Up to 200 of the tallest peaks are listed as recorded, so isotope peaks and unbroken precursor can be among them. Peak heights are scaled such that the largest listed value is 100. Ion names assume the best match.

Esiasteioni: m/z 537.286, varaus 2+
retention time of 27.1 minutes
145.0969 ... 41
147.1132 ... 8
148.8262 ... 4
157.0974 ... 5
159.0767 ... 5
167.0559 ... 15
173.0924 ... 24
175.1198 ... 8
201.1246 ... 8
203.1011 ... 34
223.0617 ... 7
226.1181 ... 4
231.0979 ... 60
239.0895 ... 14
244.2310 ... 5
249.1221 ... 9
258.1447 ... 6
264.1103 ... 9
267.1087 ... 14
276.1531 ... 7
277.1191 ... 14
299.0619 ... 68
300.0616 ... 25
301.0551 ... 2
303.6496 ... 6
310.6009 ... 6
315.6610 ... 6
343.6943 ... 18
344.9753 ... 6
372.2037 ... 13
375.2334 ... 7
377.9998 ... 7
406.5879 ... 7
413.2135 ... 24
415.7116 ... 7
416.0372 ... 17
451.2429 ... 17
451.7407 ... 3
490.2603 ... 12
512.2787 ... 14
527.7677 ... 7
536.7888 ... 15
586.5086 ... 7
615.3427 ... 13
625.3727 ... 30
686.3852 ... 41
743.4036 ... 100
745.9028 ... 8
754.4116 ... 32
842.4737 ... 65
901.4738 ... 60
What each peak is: 147.1132 [y1], 276.1531 [y2], 413.2135 [y3], 512.2787 [y4], 625.3727 [y5], 754.4116 [y6], 901.4738 [y7], 451.2429 [y7++], 173.0924 [b2], 258.1447 [y2-H2O], 145.0969 [a2], 451.7407 [y7++ 13C]
Likeliest peptide: TAFELVHEK
Probability: 0.99
Also possible: none close
Mods: none; Formula: C49H76N12O15; Share of listed intensity explained: 28%; Precursor neutral mass: 1072.557 Da; Stretches of unproven order: T1-A2

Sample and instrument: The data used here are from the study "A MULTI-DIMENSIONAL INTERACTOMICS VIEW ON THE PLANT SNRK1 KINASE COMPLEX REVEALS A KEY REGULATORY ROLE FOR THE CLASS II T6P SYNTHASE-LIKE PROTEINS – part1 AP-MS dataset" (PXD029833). Source organism: Arabidopsis thaliana. Proteins were proteolysed with trypsin.